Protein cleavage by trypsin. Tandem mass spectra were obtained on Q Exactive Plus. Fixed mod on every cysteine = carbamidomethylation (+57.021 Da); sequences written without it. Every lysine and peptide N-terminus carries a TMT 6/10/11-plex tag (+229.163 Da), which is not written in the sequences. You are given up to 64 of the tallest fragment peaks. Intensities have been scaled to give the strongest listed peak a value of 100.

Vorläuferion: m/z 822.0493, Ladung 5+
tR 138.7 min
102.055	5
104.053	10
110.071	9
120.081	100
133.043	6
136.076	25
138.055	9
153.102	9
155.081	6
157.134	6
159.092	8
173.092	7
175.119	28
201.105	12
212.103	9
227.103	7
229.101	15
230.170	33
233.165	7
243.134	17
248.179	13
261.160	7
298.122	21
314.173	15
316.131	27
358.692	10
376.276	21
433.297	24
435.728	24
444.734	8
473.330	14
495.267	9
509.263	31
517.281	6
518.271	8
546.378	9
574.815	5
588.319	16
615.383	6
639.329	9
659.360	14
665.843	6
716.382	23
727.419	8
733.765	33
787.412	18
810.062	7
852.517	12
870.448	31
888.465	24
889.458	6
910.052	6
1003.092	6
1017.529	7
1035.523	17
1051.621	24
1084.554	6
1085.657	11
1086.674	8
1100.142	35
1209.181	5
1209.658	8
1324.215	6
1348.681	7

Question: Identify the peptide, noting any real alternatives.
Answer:
  GTEAAGATFLEAIPMSMPPSVDFNKPFLIIIVDR (very strong, 99%)

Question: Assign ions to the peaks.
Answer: immonium F at 120.081 | y17²⁺ at 1100.142 | y17³⁺ at 733.765 | cleaved tag at 230.170 | b8-H2O at 870.448 | y1 at 175.119 | internal-PMS at 316.131 | y16²⁺ at 1051.621 | b8 at 888.465 | b6 at 716.382 | internal-PMS-H2O at 298.122 | b7 at 787.412 | internal-LE at 243.134 | b9 at 1035.523 | b4 at 588.319 | internal-LEA at 314.173 | internal-PM at 229.101 | b5 at 659.360 | internal-PM-CO at 201.105 | y12²⁺ at 852.517 | y9 at 1085.657 | immonium M at 104.053 | b9-H2O at 1017.529 | internal-FL-CO at 233.165 | internal-FL at 261.160 | internal-AT at 173.092 | b12 at 1348.681 | b3 at 517.281 | internal-AT-H2O at 155.081 | y5 at 615.383 | y15²⁺ at 1003.092 | y13²⁺ at 910.052 | immonium E at 102.055 | y19²⁺ at 1209.181

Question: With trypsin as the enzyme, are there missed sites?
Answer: Zero missed sites.

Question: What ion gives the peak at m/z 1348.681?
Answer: That's b12 at m/z 1348.681, in other words the first 12 residues (GTEAAGATFLEA), charge 1+.

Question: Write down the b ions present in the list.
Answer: b3, b4, b5, b6, b7, b8, b9 and b12.